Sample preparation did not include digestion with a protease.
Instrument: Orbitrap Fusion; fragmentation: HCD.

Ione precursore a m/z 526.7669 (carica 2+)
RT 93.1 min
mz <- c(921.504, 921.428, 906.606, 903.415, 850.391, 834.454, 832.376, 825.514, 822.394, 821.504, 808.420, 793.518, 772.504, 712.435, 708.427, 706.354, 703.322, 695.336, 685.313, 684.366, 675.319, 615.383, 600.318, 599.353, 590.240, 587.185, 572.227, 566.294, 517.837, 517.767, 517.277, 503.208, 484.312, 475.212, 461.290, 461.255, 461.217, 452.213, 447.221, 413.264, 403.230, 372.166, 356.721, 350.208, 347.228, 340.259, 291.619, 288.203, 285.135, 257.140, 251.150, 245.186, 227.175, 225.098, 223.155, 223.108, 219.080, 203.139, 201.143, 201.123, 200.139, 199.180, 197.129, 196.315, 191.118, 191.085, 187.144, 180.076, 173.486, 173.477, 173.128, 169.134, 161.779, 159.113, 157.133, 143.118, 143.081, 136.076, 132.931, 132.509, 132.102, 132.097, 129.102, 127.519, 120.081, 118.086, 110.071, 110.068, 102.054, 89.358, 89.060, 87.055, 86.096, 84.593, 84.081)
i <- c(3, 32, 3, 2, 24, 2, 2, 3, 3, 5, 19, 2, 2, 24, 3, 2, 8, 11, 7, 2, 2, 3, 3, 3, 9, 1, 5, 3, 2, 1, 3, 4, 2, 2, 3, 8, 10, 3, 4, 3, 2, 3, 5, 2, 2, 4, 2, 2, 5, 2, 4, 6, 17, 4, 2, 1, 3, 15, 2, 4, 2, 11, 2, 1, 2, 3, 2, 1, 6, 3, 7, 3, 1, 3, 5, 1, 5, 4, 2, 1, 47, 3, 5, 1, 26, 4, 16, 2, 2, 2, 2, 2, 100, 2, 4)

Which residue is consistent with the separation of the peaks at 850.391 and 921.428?
They sit 71.037 apart, and that matches alanine (A) (residue mass 71.037).

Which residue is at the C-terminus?
Leucine or isoleucine, symbol L/I.

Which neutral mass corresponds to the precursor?
1051.519 Da [(m/z − 1.00728) × 2].

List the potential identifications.
SMFHSLFAI
Reliability: confident

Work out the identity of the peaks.
imm L/I 86.096; imm H 110.071; imm F 120.081; y(1) 132.102; int. SL-CO 173.128; a(2) 191.085; int. SL 201.123; y(2) 203.139; b(2) 219.080; int. HS 225.098; int. FH-CO 257.140; int. FH 285.135; y(3) 350.208; int. FHS 372.166; b(8)-H2O++ 452.213; b(8)++ 461.217; a(4) 475.212; b(4) 503.208; b(5)-H2O 572.227; b(5) 590.240; b(6)-H2O 685.313; b(6) 703.322; a(7) 822.394; b(7)-H2O 832.376; y(7) 834.454; b(7) 850.391; b(8)-H2O 903.415; b(8) 921.428

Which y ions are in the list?
y1, y2, y3 and y7.

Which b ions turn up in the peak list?
b2, b4, b5, b6, b7 and b8.

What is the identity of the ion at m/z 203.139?
It is y(2) at m/z 203.139: the last 2 residues (AI), charge 1+.